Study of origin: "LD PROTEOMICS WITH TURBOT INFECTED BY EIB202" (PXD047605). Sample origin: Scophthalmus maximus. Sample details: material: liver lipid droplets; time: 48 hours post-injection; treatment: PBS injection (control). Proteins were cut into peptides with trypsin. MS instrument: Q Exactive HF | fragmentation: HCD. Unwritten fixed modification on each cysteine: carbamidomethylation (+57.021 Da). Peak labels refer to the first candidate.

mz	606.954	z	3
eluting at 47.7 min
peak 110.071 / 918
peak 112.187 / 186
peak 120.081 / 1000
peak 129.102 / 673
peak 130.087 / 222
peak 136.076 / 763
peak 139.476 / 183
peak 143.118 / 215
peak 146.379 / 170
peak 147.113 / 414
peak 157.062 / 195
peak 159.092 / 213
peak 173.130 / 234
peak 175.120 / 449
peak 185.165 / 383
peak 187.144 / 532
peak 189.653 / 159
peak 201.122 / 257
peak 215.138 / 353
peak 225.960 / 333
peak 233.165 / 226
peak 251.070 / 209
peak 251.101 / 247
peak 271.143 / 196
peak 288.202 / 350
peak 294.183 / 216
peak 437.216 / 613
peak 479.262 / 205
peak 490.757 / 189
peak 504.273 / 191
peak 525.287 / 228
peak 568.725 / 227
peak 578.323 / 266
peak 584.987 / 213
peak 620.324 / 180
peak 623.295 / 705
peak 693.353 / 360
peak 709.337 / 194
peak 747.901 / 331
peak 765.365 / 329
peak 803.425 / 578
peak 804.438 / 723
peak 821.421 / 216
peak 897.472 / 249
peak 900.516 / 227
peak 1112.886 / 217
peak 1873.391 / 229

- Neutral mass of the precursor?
  Multiplying (m/z − 1.00728) by 3 gives a neutral mass of 1817.840 Da.

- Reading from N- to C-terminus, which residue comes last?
  Lysine, K.

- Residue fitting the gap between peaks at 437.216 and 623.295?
  The gap comes to 186.079. The residue that fits is tryptophan (W), residue mass 186.079.

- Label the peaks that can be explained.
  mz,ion
110.071,H immonium
120.081,F immonium
129.102,y1-H2O
130.087,y1-NH3
147.113,y1
159.092,W immonium
294.183,y2
437.216,b4
479.262,y4
578.323,y5
623.295,b5
821.421,y7

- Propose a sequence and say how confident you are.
  1. HDALWIDM[Oxidation]NEVANFK (almost certain, 99%)

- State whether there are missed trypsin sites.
  Zero missed sites.

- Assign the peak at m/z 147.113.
  m/z: 147.113 | Ion: y1 | Description: the last residue (K), charge 1+

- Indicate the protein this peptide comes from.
  alpha-glucosidase (si, A0A8D3C296), residues 485 to 499 (shared; other genes: 2).

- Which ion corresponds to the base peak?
  The signal at m/z 120.081 corresponds to F immonium, namely the immonium ion of phenylalanine.